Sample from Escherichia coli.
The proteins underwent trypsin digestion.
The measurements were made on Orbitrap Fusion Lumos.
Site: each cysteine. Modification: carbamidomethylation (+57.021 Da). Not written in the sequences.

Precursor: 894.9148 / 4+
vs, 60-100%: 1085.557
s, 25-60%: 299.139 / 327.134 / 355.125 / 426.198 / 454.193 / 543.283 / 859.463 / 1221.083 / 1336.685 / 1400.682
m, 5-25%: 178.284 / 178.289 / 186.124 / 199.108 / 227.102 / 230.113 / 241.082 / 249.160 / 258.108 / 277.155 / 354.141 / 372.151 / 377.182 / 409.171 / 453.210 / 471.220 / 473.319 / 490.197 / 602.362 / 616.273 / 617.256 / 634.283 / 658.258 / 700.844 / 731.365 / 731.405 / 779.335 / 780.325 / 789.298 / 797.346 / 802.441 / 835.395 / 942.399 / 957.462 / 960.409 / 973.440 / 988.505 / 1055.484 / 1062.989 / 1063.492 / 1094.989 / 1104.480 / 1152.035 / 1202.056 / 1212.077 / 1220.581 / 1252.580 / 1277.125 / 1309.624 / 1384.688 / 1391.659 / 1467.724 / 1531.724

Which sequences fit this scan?
QENVYYYITTLNENYHMPAM(+15.99)PEGAEEGIRK (confidence 0.98)

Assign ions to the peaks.
199.108 -> internal-PE-CO, 227.102 -> internal-PE, 230.113 -> a2, 241.082 -> b2-NH3, 249.160 -> internal-YI-CO, 258.108 -> b2, 277.155 -> internal-YI, 299.139 -> internal-YY-CO, 327.134 -> internal-YY, 354.141 -> b3-H2O, 355.125 -> b3-NH3, 372.151 -> b3, 377.182 -> internal-NVY, 453.210 -> b4-H2O, 454.193 -> b4-NH3, 471.220 -> b4, 473.319 -> y4, 490.197 -> internal-YYY, 543.283 -> y10²⁺, 602.362 -> y5, 616.273 -> b5-H2O, 617.256 -> b5-NH3, 634.283 -> b5, 700.844 -> y13²⁺, 731.405 -> y6, 779.335 -> b6-H2O, 780.325 -> b6-NH3, 797.346 -> b6, 802.441 -> y7, 835.395 -> y22³⁺, 859.463 -> y8, 942.399 -> b7-H2O, 960.409 -> b7, 973.440 -> y17²⁺, 988.505 -> y9, 1055.484 -> b8-H2O, 1062.989 -> y19-CH4SO²⁺, 1063.492 -> y19-CH4SO²⁺ iso1, 1085.557 -> y10, 1094.989 -> y19²⁺, 1202.056 -> y21²⁺, 1220.581 -> y22-CH4SO²⁺, 1221.083 -> y22-CH4SO²⁺ iso1, 1252.580 -> y22²⁺, 1336.685 -> y13-CH4SO, 1400.682 -> y13, 1467.724 -> y14-CH4SO, 1531.724 -> y14

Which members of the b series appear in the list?
b2, b3, b4, b5, b6 and b7.

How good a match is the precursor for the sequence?
By calculation the m/z is 894.9157, which means an error of -1.0 ppm.

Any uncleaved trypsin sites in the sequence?
The sequence shows 1: after R29.